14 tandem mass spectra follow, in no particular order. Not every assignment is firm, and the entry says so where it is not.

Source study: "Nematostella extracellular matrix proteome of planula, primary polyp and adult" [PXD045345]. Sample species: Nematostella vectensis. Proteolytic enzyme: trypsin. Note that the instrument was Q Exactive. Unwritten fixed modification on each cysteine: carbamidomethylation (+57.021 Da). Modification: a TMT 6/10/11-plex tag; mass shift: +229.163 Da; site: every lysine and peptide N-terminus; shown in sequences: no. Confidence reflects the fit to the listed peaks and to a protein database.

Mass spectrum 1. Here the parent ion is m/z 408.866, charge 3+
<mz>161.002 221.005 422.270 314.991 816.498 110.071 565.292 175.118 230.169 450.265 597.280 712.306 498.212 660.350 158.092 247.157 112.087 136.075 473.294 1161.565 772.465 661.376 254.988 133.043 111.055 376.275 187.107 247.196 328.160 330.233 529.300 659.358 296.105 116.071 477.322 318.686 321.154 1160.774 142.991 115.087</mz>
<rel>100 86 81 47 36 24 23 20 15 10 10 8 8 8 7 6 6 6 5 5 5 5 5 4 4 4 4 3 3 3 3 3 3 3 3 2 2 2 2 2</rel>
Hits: unassigned

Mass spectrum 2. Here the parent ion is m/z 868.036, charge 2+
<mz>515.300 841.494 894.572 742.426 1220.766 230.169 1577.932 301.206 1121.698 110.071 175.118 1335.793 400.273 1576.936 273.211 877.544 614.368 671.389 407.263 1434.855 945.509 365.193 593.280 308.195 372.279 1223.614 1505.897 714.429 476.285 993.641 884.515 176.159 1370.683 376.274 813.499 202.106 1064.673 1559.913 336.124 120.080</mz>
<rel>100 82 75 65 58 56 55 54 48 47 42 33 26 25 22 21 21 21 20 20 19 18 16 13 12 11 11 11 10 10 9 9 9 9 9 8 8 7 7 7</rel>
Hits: {"AVDVGAVPPLVSLLR": 0.99}
Mods: only the fixed ones; Calculated monoisotopic mass: 1734.0606 Da; Order taken from the database: P8-L14
Identified fragments: 175.12 is y1+ | 894.57 is y8+ | 993.64 is y9+ | 1064.67 is y10+ | 1121.70 is y11+ | 1220.77 is y12+ | 1335.79 is y13+ | 1434.86 is y14+ | 301.21 is b1+ | 400.27 is b2+ | 515.30 is b3+ | 614.37 is b4+ | 671.39 is b5+ | 742.43 is b6+ | 841.49 is b7+ | 877.54 is y8-NH3+ | 273.21 is a1+ | 372.28 is a2+ | 714.43 is a6+ | 813.50 is a7+ | 308.20 is int. PPL | 407.26 is int. VPPL | 230.17 is cleaved tag

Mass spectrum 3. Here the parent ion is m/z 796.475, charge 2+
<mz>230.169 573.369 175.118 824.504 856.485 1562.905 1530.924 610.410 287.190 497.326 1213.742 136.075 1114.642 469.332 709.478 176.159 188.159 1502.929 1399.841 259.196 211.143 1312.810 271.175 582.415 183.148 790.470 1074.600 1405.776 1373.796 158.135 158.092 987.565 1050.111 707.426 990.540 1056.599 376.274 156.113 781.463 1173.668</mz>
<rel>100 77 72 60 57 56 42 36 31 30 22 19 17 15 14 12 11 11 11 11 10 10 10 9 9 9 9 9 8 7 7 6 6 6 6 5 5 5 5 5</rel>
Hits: unassigned

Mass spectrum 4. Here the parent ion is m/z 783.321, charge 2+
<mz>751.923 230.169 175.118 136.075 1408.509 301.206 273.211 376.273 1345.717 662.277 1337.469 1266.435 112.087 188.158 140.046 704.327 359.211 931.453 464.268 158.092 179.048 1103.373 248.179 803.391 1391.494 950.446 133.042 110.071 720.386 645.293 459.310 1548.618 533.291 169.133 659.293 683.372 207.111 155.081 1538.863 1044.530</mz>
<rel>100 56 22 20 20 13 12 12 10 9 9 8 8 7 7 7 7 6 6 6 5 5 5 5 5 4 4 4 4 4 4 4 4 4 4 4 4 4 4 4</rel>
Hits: no peptide assigned

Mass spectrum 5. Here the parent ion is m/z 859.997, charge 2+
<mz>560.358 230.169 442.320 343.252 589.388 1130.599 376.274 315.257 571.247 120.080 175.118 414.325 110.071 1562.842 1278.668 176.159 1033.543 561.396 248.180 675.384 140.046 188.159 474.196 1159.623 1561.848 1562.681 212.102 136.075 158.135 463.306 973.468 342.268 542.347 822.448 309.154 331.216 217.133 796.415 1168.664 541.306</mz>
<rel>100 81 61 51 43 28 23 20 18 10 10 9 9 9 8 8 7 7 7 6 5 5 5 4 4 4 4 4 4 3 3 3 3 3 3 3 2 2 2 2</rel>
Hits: {"LVFPPNFDPSK": 0.99}
Mods: only the fixed ones; Calculated monoisotopic mass: 1717.9809 Da; Order taken from the database: P5-N6
Identified fragments: 376.27 is y1+ | 463.31 is y2+ | 560.36 is y3+ | 675.38 is y4+ | 822.45 is y5+ | 1033.54 is y7+ | 1130.60 is y8+ | 343.25 is b1+ | 442.32 is b2+ | 589.39 is b3+ | 1159.62 is b8+ | 542.35 is y3-H2O+ | 315.26 is a1+ | 414.33 is a2+ | 561.40 is a3+ | 212.10 is int. PN | 309.15 is int. PPN | 474.20 is int. PNFD | 571.25 is int. PPNFD | 120.08 is immonium F | 230.17 is cleaved tag

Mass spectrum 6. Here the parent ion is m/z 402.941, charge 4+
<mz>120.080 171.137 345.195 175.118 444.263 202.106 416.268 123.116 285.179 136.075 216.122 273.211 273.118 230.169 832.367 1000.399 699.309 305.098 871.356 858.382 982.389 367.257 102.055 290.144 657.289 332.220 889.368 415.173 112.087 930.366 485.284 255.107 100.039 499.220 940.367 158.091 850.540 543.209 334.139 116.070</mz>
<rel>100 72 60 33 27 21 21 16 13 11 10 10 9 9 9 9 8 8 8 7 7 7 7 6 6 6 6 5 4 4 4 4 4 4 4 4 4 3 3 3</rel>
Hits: none found

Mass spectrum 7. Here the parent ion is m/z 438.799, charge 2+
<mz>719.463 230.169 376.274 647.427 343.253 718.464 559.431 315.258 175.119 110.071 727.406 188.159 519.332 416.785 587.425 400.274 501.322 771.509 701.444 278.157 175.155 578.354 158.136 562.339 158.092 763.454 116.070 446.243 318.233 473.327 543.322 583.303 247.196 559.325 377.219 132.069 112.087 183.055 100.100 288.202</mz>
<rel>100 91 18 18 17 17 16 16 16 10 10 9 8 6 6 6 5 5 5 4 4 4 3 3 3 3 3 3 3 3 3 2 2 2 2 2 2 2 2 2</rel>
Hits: not identified

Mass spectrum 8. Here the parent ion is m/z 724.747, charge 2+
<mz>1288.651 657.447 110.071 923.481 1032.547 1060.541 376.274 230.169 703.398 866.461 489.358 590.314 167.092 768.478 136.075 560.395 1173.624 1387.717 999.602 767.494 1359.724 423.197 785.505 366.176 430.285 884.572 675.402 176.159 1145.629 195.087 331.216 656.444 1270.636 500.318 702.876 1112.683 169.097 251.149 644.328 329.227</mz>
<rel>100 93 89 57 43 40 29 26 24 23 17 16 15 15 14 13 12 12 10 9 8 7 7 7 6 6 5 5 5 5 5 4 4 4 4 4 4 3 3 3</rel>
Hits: no peptide assigned

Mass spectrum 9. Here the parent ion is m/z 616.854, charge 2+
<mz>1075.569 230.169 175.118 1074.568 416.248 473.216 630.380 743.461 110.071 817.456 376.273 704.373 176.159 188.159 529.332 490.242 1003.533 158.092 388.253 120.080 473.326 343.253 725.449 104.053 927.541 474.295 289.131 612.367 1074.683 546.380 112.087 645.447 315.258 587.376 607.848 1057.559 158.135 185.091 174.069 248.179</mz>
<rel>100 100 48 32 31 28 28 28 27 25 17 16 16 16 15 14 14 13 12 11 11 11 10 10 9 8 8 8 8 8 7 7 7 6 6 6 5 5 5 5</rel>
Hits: {"WITLPSMR": 0.95}
Mods: only the fixed ones; Calculated monoisotopic mass: 1231.6950 Da; Order taken from the database: P5-S6
Identified fragments: 175.12 is y1+ | 490.24 is y4+ | 704.37 is y6+ | 817.46 is y7+ | 416.25 is b1+ | 529.33 is b2+ | 630.38 is b3+ | 743.46 is b4+ | 927.54 is b6+ | 158.09 is y1-NH3+ | 289.13 is y2-NH3+ | 473.22 is y4-NH3+ | 612.37 is b3-H2O+ | 725.45 is b4-H2O+ | 388.25 is a1+ | 607.85 is precursor-H2O++ | 185.09 is int. PS | 104.05 is immonium M | 112.09 is immonium R-NH3 | 230.17 is cleaved tag

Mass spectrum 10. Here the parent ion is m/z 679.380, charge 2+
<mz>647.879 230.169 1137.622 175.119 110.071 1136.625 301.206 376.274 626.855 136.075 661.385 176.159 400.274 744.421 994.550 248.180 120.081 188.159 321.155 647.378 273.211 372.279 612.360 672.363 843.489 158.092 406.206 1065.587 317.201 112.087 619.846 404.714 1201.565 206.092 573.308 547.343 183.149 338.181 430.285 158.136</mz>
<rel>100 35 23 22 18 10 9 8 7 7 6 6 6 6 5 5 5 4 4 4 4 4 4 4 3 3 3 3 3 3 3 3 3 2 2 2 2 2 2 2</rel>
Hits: {"AVFNM[+15.9949]VIYR": 0.85}
Mods: oxidation on M5; Calculated monoisotopic mass: 1356.7427 Da; Order taken from the database: M5-I7
Identified fragments: 175.12 is y1+ | 338.18 is y2+ | 406.21 is y6++ | 301.21 is b1+ | 400.27 is b2+ | 547.34 is b3+ | 661.39 is b4+ | 158.09 is y1-NH3+ | 321.16 is y2-NH3+ | 744.42 is b5-CH4SO+ | 843.49 is b6-CH4SO+ | 273.21 is a1+ | 372.28 is a2+ | 647.38 is precursor-CH4SO++ | 112.09 is immonium R-NH3 | 120.08 is immonium F | 136.08 is immonium Y | 230.17 is cleaved tag

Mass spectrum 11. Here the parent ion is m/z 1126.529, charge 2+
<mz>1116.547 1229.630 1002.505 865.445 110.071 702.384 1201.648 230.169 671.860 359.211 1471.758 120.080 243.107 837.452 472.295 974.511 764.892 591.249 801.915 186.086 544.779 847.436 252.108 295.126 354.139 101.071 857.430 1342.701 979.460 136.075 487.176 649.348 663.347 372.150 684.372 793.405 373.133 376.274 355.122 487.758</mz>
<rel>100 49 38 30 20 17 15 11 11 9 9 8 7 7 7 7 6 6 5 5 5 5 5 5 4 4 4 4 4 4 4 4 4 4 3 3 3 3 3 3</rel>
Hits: no confident match

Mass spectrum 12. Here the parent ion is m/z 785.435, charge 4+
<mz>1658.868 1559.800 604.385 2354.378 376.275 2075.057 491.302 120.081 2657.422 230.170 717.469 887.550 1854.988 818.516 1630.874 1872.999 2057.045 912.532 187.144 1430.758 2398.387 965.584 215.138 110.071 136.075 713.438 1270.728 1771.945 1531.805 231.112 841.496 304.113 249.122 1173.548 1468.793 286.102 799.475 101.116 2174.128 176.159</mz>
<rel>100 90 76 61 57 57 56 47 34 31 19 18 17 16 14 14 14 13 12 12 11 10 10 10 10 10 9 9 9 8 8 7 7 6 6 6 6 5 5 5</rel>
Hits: {"YKHPNTACEVLTSDVFTIIDK": 0.99}
Mods: only the fixed ones; Calculated monoisotopic mass: 3137.7040 Da; Order taken from the database: Y1-H3, P4-A7, S13-D14
Identified fragments: 376.28 is y1+ | 491.30 is y2+ | 604.39 is y3+ | 717.47 is y4+ | 818.52 is y5+ | 965.58 is y6+ | 887.55 is b3+ | 1270.73 is b7+ | 1430.76 is b8+ | 1559.80 is b9+ | 1658.87 is b10+ | 1771.95 is b11+ | 1873.00 is b12+ | 2075.06 is b14+ | 2174.13 is b15+ | 1854.99 is b12-H2O+ | 2057.05 is b14-H2O+ | 1531.81 is a9+ | 1630.87 is a10+ | 187.14 is int. LT-CO | 215.14 is int. LT | 231.11 is int. FT-H2O | 249.12 is int. FT | 286.10 is int. TSD-H2O | 304.11 is int. TSD | 110.07 is immonium H | 120.08 is immonium F | 136.08 is immonium Y | 230.17 is cleaved tag

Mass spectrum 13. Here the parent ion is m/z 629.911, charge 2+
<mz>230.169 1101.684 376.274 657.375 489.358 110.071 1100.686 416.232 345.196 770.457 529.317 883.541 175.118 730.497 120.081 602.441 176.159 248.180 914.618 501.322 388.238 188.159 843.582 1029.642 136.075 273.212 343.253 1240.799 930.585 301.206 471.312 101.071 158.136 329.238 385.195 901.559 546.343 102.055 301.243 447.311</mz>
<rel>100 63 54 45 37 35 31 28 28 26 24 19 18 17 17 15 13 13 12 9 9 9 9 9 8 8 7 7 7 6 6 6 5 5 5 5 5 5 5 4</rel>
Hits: {"DALQILK": 0.60, "DALQIIK": 0.30}
Mass alone cannot separate the I and L versions.
Identified fragments (best match): 376.27 is y1+ | 489.36 is y2+ | 602.44 is y3+ | 730.50 is y4+ | 843.58 is y5+ | 914.62 is y6+ | 345.20 is b1+ | 416.23 is b2+ | 529.32 is b3+ | 657.38 is b4+ | 770.46 is b5+ | 883.54 is b6+ | 388.24 is a2+ | 501.32 is a3+ | 101.07 is immonium Q | 230.17 is cleaved tag

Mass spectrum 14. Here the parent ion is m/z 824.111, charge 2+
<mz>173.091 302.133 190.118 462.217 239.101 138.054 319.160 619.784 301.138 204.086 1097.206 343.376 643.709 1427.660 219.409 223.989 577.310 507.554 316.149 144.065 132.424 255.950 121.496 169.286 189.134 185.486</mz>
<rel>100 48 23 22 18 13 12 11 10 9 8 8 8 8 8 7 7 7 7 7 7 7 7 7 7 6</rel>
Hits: none found